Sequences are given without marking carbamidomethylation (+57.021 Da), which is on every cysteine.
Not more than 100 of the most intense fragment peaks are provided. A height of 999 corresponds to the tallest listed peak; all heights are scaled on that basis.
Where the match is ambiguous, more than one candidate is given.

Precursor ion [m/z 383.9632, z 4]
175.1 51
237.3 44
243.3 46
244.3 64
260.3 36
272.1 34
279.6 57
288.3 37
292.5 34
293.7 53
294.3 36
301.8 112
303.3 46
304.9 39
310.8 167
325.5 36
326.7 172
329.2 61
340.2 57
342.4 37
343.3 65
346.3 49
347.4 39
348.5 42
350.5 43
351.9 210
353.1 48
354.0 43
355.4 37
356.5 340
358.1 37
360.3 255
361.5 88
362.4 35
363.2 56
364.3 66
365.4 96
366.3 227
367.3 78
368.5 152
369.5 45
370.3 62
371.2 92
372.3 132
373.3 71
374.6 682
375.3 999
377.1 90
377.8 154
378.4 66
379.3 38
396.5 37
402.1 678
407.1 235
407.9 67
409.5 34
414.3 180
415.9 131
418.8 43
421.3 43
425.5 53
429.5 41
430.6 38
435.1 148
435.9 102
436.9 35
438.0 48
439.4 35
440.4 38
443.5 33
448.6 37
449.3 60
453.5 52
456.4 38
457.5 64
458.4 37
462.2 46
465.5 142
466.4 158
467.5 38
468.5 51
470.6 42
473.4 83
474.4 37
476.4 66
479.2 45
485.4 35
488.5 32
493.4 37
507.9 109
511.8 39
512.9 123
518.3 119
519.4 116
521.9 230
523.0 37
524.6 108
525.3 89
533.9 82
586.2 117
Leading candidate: ETVHHVQTQIGKR
Conf.: confident, 99%
Competing matches: -
Mods: none
Precursor mass error: +1.2 ppm
Observed mass: 1531.824 Da
Peak assignments: 175.1 (y1), 360.3 (y3), 473.4 (y4), 351.9 (y6^2), 415.9 (y7^2), 465.5 (y8^2), 533.9 (y9^2), 356.5 (y9^3), 402.1 (y10^3), 586.2 (b5-H2O), 361.5 (y3 iso1)

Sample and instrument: Biological source: Magallana gigas. Recorded for this sample: material: gill mitochondria; extract: phosphoprotein-enriched mitochondrial proteins. For digestion, trypsin was used. Dissociation method: CID. MS2 resolution: low (0.5 m/z tolerance).